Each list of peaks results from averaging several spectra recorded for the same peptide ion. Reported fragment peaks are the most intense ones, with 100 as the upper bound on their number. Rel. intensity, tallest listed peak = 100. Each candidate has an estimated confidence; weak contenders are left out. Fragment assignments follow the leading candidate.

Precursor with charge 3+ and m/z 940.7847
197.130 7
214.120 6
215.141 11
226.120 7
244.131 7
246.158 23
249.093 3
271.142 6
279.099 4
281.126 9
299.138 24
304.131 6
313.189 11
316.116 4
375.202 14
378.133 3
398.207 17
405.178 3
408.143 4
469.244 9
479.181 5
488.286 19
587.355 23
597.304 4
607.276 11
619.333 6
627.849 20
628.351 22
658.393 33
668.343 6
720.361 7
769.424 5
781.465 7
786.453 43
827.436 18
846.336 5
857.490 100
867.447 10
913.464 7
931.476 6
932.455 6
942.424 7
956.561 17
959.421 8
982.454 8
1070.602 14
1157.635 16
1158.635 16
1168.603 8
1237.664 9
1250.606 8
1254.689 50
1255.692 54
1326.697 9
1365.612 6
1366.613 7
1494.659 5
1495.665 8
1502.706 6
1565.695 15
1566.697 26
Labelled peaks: 246.158 [y_2]; 249.093 [TM(ox) internal]; 271.142 [AQA internal]; 279.099 [YD internal]; 304.131 [b_3-H2O]; 316.116 [DEA internal]; 375.202 [y_3]; 378.133 [TM(ox)E internal]; 405.178 [b_4-H2O]; 408.143 [YDE internal]; 479.181 [YDEA internal]; 488.286 [y_4]; 587.355 [y_5]; 619.333 [y_12-H2O 2+]; 658.393 [y_6]; 769.424 [y_7-NH3]; 786.453 [y_7]; 846.336 [b_7]; 857.490 [y_8]; 931.476 [y_17 2+]; 956.561 [y_9]; 959.421 [b_8]; 1237.664 [y_12-H2O]; 1365.612 [b_11]; 1366.613 [b_11 iso1]; 1494.659 [b_12]; 1495.665 [b_12 iso1]; 1565.695 [b_13]; 1566.697 [b_13 iso1]
Putative peptide: ASYTM(ox)EFLKYDEAPSN(deam)VAQAVIEAR (99%)
Modifications: oxidation on M5 and deamidation on N16
Molecular formula: C124H190N30O43S
Calculated monoisotopic mass: 2819.3324 Da
Matched intensity: 50%
From protein: Elongation factor G (fusA, P0A6M8)
Residues: 678-702
Species: Escherichia coli

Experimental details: Sample: Escherichia coli. Fragmented by HCD.